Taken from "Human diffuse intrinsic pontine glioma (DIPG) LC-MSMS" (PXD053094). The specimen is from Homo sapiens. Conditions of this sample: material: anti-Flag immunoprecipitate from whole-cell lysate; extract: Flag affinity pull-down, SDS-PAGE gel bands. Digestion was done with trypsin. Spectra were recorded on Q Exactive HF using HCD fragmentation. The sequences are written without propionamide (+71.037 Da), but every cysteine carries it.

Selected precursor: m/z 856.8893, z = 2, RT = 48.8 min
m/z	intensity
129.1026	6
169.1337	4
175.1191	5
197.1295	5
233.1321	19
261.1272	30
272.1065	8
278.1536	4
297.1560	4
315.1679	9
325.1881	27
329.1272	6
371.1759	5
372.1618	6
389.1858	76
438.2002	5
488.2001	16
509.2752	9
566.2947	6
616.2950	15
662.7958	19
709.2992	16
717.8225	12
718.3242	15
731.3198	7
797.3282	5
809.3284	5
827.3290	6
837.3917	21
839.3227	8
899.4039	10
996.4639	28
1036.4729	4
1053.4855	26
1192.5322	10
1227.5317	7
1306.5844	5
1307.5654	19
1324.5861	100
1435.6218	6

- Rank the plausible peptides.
  M(ox)LQPCGPPADKPEEN, 0.99

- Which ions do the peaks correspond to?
  1324.5861 y12
389.1858 b3
261.1272 b2
996.4639 y9
325.1881 b3-CH4SO
1053.4855 y10
662.7958 y12²⁺
1307.5654 y12-NH3
233.1321 a2
488.2001 y4
616.2950 y5
718.3242 b13-NH3²⁺+i
717.8225 b13-NH3²⁺
899.4039 y8
315.1679 internal-ADK
509.2752 internal-PPADK
272.1065 internal-PC
1227.5317 y11
731.3198 y6
1435.6218 y13-NH3
372.1618 b3-NH3
329.1272 internal-PCG
1306.5844 y12-H2O
371.1759 b3-H2O
197.1295 b2-CH4SO
797.3282 b7-NH3